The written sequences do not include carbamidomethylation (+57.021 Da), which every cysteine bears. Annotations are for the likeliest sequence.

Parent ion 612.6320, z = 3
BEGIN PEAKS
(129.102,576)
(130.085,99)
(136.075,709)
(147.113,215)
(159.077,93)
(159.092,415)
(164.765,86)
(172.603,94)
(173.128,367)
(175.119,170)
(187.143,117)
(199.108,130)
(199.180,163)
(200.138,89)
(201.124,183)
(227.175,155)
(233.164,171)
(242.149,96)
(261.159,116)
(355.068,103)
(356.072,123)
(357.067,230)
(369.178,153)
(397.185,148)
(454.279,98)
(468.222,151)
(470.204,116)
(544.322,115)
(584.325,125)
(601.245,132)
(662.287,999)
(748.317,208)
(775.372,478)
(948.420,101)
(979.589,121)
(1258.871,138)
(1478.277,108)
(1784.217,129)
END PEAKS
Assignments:
  147.113 y1
  470.204 y3
  601.245 y4
  748.317 y5
  948.420 y7
  662.287 b5
  775.372 b6
  129.102 y1-H2O
  130.085 y1-NH3
  136.075 imm(Y)
Peptide: NRFEDILSLFMCYK (prob. 99%)
Modified residues: only the fixed ones; Molecular formula: C83H126N20O23S2; Calculated monoisotopic mass: 1834.8746 Da; Mass error: -0.2 ppm; Bond coverage: 7 of 13; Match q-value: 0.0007; Protein: Fanconi anemia group I protein (FANCI, Q9NVI1); Protein positions: 766-779; Observed mass: 1834.874 Da

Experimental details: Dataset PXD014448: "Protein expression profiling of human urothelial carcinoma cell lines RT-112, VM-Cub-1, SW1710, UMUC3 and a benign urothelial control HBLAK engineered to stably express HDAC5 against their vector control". The specimen is from Homo sapiens. The study examines how stable lentiviral overexpression of HDAC5 changes the proteome of four urothelial carcinoma cell lines (RT112, VM-Cub-1, SW1710, UM-UC-3), each compared with its vector-only control. A benign immortalized urothelial cell line (HBLAK) with vector only was included as a non-cancerous reference. Conditions of this sample: strain: VM-CUB-1; material: cultured cells; genotype: empty vector control; health: urothelial carcinoma; medium: DMEM GlutaMAX with 10% fetal calf serum. For digestion, trypsin was used. Fragmentation: HCD; instrument: Q Exactive.